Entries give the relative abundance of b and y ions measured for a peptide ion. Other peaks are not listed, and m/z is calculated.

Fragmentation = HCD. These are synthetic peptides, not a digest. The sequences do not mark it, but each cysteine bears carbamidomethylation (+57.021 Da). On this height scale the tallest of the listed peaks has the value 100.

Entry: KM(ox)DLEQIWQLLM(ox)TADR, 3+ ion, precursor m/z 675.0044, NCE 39
175.119 (100) y1
276.138 (9) b2
290.146 (14) y2
317.149 (6) b5(2+)
361.183 (29) y3
361.679 (3) y6(2+)
381.179 (6) b6(2+)
391.165 (14) b3
462.231 (63) y4
504.249 (26) b4
530.760 (11) b8(2+)
609.266 (54) y5
633.291 (43) b5
651.332 (9) b10(2+)
722.350 (54) y6
761.350 (71) b6
835.434 (40) y7
874.434 (69) b7
963.493 (23) y8
1060.513 (11) b8
1149.572 (9) y9
1188.572 (6) b9

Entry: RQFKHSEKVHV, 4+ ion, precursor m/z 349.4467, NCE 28
118.086 (41) y1
255.145 (76) y2
262.145 (6) b6(3+)
285.167 (47) b2
349.198 (33) b5(2+)
349.695 (94) y6(2+)
354.214 (25) y3
370.873 (10) y9(3+)
392.714 (27) b6(2+)
418.225 (32) y7(2+)
426.567 (100) b10(3+)
432.235 (44) b3
457.236 (18) b7(2+)
482.309 (18) y4
560.330 (71) b4
611.351 (10) y5
698.383 (10) y6

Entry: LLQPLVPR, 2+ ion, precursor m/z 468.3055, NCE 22
227.175 (21) b2
272.172 (19) y2
291.192 (4) y5(2+)
355.234 (39) b3
371.240 (2) y3
411.763 (2) y7(2+)
484.324 (2) y4
581.377 (100) y5
664.439 (1) b6
709.436 (19) y6

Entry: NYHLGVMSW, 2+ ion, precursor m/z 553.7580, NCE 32
205.097 (100) y1
292.129 (94) y2
415.172 (62) b3
423.170 (3) y3
528.257 (30) b4
585.278 (46) b5
684.346 (76) b6
815.387 (28) b7
829.403 (3) y7
902.419 (15) b8

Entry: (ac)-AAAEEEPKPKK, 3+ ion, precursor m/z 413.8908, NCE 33
147.113 (36) y1
185.092 (38) b2
256.129 (4) b3
275.208 (12) y2
299.208 (17) y5(2+)
372.261 (100) y3
428.250 (11) y7(2+)
492.772 (19) y8(2+)
500.355 (10) y4
528.290 (31) y9(2+)
563.809 (13) y10(2+)
597.408 (71) y5
726.451 (13) y6
855.493 (25) y7
984.536 (11) y8
1055.573 (1) y9